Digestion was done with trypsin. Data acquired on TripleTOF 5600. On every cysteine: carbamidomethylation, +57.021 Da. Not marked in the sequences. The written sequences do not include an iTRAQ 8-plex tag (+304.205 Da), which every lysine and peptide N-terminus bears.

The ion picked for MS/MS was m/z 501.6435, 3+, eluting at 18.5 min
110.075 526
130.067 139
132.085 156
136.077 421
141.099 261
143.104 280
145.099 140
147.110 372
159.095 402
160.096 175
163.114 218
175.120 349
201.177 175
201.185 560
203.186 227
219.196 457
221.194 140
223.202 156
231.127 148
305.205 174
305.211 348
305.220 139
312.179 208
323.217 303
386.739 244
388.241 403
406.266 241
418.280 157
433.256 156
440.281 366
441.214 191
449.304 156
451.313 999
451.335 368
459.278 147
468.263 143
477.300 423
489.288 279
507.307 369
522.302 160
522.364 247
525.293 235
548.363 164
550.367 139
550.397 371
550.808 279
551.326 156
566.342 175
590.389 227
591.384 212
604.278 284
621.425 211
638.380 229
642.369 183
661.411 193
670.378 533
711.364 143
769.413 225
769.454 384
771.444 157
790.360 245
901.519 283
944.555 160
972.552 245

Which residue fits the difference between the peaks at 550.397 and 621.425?
Gap of 71.028 observed, consistent with residue mass 71.037 for alanine (A).

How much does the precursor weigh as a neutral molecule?
1501.909 Da. Working: subtract the proton mass 1.00728 from the m/z, then multiply by 3.

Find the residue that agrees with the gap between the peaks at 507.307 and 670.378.
The distance between the peaks is 163.071, which fits the residue mass of tyrosine (Y), 163.063.

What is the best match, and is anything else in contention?
TTYVIAVK - 99%

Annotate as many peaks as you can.
451.31 y1
670.38 b3
136.08 imm(Y)
769.45 b4
550.40 y2
507.31 b2
489.29 b2-H2O
406.27 b1
621.43 y3
642.37 a3

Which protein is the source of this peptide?
Sedoheptulose-1,7-bisphosphatase, chloroplastic (Ahy_A07g032659, A0A445C7I8), residues 289 to 296 (shared; other genes: 1).

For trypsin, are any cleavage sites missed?
Zero missed sites.

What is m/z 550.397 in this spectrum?
The peak at m/z 550.397 is the ion y2, which here means the last 2 residues (VK), charge 1+.